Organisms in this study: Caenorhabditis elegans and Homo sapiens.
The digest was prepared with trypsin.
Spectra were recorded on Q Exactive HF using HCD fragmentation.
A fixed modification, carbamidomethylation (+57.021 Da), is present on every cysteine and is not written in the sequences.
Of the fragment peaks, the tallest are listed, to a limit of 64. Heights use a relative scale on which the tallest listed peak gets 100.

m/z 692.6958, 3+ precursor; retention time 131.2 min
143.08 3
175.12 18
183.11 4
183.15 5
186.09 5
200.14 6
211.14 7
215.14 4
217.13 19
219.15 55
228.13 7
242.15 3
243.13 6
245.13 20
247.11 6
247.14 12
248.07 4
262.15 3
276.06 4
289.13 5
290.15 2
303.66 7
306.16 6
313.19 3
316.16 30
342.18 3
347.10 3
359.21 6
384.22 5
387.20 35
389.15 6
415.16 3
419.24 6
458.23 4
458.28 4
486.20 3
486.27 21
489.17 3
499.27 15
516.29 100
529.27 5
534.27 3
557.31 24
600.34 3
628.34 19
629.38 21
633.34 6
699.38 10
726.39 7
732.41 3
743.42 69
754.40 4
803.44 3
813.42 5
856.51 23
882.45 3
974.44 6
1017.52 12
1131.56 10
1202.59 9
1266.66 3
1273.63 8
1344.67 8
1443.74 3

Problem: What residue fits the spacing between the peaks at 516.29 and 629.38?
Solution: Taking the difference yields 113.09, in agreement with leucine or isoleucine (L/I), residue mass 113.08.

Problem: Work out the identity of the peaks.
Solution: [(143.08, "int AA"), (175.12, "y1"), (183.15, "int IP-CO"), (200.14, "int IN-CO"), (211.14, "int IP"), (217.13, "int PF-CO"), (219.15, "a2"), (228.13, "int IN"), (242.15, "int AAV"), (245.13, "int PF"), (247.14, "b2"), (248.07, "int N[Deamidated]C-CO"), (276.06, "int N[Deamidated]C"), (289.13, "y2-NH3"), (290.15, "int FAA"), (306.16, "y2"), (313.19, "int AAVA"), (316.16, "int PFA"), (342.18, "int PLM"), (347.10, "int AN[Deamidated]C"), (387.20, "int PFAA"), (389.15, "int N[Deamidated]CI"), (419.24, "y3"), (486.27, "int PFAAV"), (499.27, "y4-NH3"), (516.29, "y4"), (557.31, "int PFAAVA"), (629.38, "y5"), (633.34, "b6"), (726.39, "y6-NH3"), (732.41, "b7"), (743.42, "y6"), (803.44, "b8"), (856.51, "y7"), (1131.56, "y9"), (1202.59, "y10"), (1273.63, "y11"), (1344.67, "y12"), (1443.74, "y13")]

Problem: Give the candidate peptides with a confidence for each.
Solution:
1) FVPFAAVAAAN[Deamidated]CINIPLMR (0.98)

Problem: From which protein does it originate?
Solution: Sideroflexin-1 (SFXN1, Q9H9B4, Homo sapiens), residues 179 to 197; it is shared, with other genes numbering 1.

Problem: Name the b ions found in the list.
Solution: b2, b6, b7 and b8.

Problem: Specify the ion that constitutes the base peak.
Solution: m/z 516.29 is y4: the last 4 residues (PLMR), charge 1+.

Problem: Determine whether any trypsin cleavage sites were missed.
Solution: Missed sites: 0.